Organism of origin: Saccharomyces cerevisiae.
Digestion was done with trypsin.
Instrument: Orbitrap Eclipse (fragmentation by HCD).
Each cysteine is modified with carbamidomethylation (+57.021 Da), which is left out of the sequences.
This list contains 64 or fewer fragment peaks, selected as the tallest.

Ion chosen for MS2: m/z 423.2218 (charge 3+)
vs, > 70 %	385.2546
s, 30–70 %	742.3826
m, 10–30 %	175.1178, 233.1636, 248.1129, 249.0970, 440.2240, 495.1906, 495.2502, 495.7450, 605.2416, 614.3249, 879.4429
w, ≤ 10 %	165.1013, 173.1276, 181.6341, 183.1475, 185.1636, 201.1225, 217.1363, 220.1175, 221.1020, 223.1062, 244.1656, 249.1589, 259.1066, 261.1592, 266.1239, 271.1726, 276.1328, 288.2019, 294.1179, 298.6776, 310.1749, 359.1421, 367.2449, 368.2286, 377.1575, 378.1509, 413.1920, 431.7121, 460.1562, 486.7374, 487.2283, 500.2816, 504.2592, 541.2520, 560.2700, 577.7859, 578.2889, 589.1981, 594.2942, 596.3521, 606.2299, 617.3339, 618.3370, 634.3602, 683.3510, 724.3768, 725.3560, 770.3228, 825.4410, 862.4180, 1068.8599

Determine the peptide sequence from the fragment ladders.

Taking the precursor at m/z 423.2218 with its charge of 3+, we get a neutral mass of 1266.644 Da.

Start at 19.018 (water plus a proton) and follow the y series from the C-terminus:
y1 175.1178: +156.1000 = R
y2 288.2019: +113.0841 = L/I
y3 385.2546: +97.0527 = P
y4 500.2816: +115.0270 = D
y5 614.3249: +114.0433 = N
y6 742.3826: +128.0577 = Q
y7 879.4429: +137.0603 = H
Between the last y ion and the whole peptide (MH+): 388.21 = an unassigned stretch

From these steps alone: [388.21 Da]HQNDPLR. Each L may be isoleucine.

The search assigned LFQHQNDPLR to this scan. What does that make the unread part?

388.21 = LFQ (calculated 388.211)
Whole peptide: calculated 1266.647 Da, measured 1266.644.

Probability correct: 0.99
Fragment assignments: 175.1178 y(1), 233.1636 a(2), 261.1592 b(2), 266.1239 int. QH, 271.1726 y(2)-NH3, 276.1328 int. FQ, 288.2019 y(2), 367.2449 y(3)-H2O, 368.2286 y(3)-NH3, 385.2546 y(3), 413.1920 int. FQH, 431.7121 y(7)-NH3++, 440.2240 y(7)++, 495.1906 int. HQND, 495.2502 y(8)-H2O++, 495.7450 y(8)-NH3++, 500.2816 y(4), 541.2520 int. FQHQ, 577.7859 y(9)++, 578.2889 y(9)++ 13C, 614.3249 y(5), 724.3768 y(6)-H2O, 725.3560 y(6)-NH3, 742.3826 y(6), 862.4180 y(7)-NH3, 879.4429 y(7)